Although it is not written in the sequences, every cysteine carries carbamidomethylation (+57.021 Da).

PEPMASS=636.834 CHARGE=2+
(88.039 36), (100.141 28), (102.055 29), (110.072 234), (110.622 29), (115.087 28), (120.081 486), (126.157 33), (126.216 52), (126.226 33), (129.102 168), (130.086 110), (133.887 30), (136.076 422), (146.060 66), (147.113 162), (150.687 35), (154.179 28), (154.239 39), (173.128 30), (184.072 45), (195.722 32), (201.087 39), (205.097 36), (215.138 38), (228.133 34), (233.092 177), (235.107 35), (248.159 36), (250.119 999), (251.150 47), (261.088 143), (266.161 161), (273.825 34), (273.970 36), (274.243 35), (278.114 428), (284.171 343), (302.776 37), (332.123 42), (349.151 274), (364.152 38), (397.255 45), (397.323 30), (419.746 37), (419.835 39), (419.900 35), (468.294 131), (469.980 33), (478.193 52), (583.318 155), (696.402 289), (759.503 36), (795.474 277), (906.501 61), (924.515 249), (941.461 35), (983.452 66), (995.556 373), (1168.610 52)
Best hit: NYAEVIDALHK
P(correct): 99%
Not ruled out: n/a
PTMs: none
Formula: C57H89N15O18
Calculated monoisotopic mass: 1271.6510 Da
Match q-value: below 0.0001
Protein match: Spectrin beta chain (beta-Spec, Q00963)
Protein's organism: Drosophila melanogaster
Precursor neutral mass: 1271.653 Da
Labelled peaks:
147.11 y1
284.17 y2
397.26 y3
468.29 y4
583.32 y5
696.40 y6
795.47 y7
924.52 y8
995.56 y9
278.11 b2
349.15 b3
478.19 b4
129.10 y1-H2O
130.09 y1-NH3
266.16 y2-H2O
906.50 y8-H2O
261.09 b2-NH3
332.12 b3-NH3
250.12 a2
201.09 internal AE
235.11 internal YA
251.15 internal LH
364.15 internal YAE
88.04 immonium D
102.06 immonium E
110.07 immonium H
136.08 immonium Y

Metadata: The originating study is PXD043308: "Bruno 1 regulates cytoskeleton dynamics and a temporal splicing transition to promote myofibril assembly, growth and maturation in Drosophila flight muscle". Derived from Drosophila melanogaster. Experimental condition: material: flight muscle. Digestion enzyme: trypsin. Mass spectrometer Q Exactive HF, fragmentation HCD.